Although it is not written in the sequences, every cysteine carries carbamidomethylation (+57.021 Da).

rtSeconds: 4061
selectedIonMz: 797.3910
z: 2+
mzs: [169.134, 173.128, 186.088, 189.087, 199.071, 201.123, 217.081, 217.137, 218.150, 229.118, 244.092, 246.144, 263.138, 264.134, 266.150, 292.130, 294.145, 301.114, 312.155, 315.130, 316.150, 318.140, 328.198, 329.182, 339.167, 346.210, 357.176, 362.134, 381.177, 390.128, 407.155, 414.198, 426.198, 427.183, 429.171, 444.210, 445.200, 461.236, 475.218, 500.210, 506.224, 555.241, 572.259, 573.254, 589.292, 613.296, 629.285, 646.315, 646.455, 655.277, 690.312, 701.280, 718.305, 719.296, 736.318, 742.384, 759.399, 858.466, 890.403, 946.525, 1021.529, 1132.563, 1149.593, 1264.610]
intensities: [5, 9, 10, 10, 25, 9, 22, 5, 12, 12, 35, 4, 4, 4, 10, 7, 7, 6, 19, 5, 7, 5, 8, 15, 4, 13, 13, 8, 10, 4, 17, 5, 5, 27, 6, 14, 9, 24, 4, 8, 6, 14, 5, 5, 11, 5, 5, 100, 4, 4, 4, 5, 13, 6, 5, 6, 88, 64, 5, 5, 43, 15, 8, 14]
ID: ESLDQYVIGQDQAK, 99%
Modified residues: none
Chemical formula: C68H108N18O26
Bond coverage: 11 of 13
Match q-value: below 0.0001
Source protein: ATP-dependent Clp protease ATP-binding subunit ClpX (clpX, Q1LM63)
Position in protein: 75-88
Stretches of unproven order: E1-S2, A13-K14
Fragment annotation:
y2: 218.150
y3: 346.210
y4: 461.236
y5: 589.292
y6: 646.315
y7: 759.399
y8: 858.466
y9: 1021.529
y10: 1149.593
y11: 1264.610
b2: 217.081
b4: 445.200
b5: 573.254
b6: 736.318
y2-NH3: 201.123
y3-H2O: 328.198
y3-NH3: 329.182
y4-NH3: 444.210
y5-NH3: 572.259
y6-NH3: 629.285
y7-NH3: 742.384
y10-NH3: 1132.563
b2-H2O: 199.071
b3-H2O: 312.155
b4-H2O: 427.183
b5-H2O: 555.241
b6-H2O: 718.305
b6-NH3: 719.296
a2: 189.087
int GQ: 186.088
int LD: 229.118
int DQ: 244.092
int YV: 263.138
int QY-CO: 264.134
int QY: 292.130
int GQD: 301.114
int DQA: 315.130
int SLD: 316.150
int LDQ: 357.176
int DQY: 407.155
int IGQD: 414.198
int GQDQ: 429.171
int DQYV: 506.224

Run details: The analysed material came from Cupriavidus metallidurans CH34. The sample: medium: Tris-buffered mineral salt medium with sodium gluconate. Protease for the digest: trypsin. Acquisition: HCD on Orbitrap Exploris 480.